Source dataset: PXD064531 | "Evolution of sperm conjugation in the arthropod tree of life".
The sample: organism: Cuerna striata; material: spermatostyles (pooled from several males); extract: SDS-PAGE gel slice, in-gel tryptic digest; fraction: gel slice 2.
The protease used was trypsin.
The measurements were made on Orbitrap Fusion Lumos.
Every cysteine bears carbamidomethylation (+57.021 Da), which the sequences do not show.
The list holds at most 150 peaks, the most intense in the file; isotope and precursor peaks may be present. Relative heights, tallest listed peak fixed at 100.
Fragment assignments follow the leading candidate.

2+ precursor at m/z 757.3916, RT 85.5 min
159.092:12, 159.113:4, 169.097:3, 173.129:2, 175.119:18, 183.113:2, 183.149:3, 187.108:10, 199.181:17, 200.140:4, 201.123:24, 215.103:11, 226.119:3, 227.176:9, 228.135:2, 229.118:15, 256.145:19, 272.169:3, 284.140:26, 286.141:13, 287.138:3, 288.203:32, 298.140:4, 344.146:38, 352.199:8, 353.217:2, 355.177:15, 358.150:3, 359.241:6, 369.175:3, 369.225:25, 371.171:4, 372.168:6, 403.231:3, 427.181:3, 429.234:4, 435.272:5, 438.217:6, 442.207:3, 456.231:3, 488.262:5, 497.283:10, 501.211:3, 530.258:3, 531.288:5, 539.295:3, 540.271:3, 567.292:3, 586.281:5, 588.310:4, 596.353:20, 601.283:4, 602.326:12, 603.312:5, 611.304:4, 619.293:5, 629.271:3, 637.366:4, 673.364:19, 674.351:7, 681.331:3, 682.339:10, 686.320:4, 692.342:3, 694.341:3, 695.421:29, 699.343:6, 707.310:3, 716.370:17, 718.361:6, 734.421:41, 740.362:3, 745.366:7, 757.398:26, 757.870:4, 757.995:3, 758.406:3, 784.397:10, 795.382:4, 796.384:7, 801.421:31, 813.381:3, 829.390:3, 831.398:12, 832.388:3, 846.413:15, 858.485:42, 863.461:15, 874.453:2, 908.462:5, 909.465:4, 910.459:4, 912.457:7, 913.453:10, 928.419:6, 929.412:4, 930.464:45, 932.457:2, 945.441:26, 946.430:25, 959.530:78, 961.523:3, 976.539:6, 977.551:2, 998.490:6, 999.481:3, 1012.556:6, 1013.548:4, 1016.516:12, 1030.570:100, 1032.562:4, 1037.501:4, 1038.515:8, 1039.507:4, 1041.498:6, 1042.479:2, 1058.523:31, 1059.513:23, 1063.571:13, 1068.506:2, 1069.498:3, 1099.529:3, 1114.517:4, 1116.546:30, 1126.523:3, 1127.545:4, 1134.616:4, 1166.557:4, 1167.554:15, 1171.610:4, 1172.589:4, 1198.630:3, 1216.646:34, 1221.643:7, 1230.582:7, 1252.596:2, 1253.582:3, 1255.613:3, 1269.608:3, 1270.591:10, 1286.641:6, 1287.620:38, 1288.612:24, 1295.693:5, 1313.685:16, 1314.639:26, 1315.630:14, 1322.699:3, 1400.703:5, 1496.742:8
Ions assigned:
* 175.119 = y1
* 288.203 = y2
* 403.231 = y3
* 531.288 = y4
* 602.326 = y5
* 673.364 = y6
* 801.421 = y7
* 930.464 = y8
* 1116.546 = y9
* 1230.582 = y10
* 1287.620 = y11
* 1400.703 = y12
* 227.176 = b2
* 912.457 = b8
* 784.397 = y7-NH3
* 1269.608 = y11-H2O
* 1270.591 = y11-NH3
* 692.342 = y12-NH3++
* 567.292 = b5-NH3
* 199.181 = a2
* 358.150 = int GNW
* 159.092 = immonium W
* 1288.612 = y11 isotope
Best candidate: LLGNWEQAAQDLR
Match confidence: confident, 99%
Not ruled out: none found
PTMs: none
Error: +0.1 ppm
Bonds covered: 12 of 12
Measured neutral mass: 1512.769 Da
Residues whose order the peaks leave open: none
Another precursor seems to contribute: LSPWATYVVQPPR [z=2] - b2 201.123, y2 272.169, y3 369.225, y4 497.283, y5 596.353, y6 695.421, y7 858.485, y8 959.530, y9 1030.570, y10 1216.646